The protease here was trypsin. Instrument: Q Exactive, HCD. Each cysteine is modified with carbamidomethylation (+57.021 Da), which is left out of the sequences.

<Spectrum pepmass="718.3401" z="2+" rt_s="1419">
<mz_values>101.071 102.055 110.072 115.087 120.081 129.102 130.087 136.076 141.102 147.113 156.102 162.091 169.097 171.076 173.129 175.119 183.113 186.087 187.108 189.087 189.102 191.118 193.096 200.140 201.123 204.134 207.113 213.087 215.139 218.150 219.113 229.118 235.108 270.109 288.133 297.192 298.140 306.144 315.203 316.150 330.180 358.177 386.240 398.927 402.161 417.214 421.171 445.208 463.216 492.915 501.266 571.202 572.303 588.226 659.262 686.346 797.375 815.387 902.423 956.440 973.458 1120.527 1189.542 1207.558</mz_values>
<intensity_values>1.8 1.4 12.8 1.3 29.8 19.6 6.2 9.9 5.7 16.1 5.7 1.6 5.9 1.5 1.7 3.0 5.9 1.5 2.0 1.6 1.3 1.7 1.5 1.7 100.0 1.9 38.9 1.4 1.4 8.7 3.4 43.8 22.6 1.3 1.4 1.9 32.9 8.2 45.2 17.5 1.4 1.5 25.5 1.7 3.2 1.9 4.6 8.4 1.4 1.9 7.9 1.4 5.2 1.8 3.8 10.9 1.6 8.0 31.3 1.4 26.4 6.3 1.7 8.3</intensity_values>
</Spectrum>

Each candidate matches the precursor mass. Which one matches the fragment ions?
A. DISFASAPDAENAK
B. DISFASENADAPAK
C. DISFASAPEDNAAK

B: DISFASENADAPAK.

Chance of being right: 0.99
Annotated peaks: 147.11 [y1+] | 218.15 [y2+] | 315.20 [y3+] | 386.24 [y4+] | 501.27 [y5+] | 572.30 [y6+] | 686.35 [y7+] | 815.39 [y8+] | 902.42 [y9+] | 973.46 [y10+] | 1120.53 [y11+] | 1207.56 [y12+] | 229.12 [b2+] | 316.15 [b3+] | 463.22 [b4+] | 129.10 [y1-H2O+] | 130.09 [y1-NH3+] | 200.14 [y2-H2O+] | 297.19 [y3-H2O+] | 797.38 [y8-H2O+] | 956.44 [y10-NH3+] | 1189.54 [y12-H2O+] | 298.14 [b3-H2O+] | 445.21 [b4-H2O+] | 201.12 [a2+] | 141.10 [internal-AP-CO] | 169.10 [internal-AP] | 186.09 [internal-NA] | 191.12 [internal-FA-CO] | 207.11 [internal-SF-CO] | 219.11 [internal-FA] | 235.11 [internal-SF] | 288.13 [internal-SFA-H2O] | 306.14 [internal-SFA] | 402.16 [internal-ASEN] | 102.06 [imm(E)] | 120.08 [imm(F)]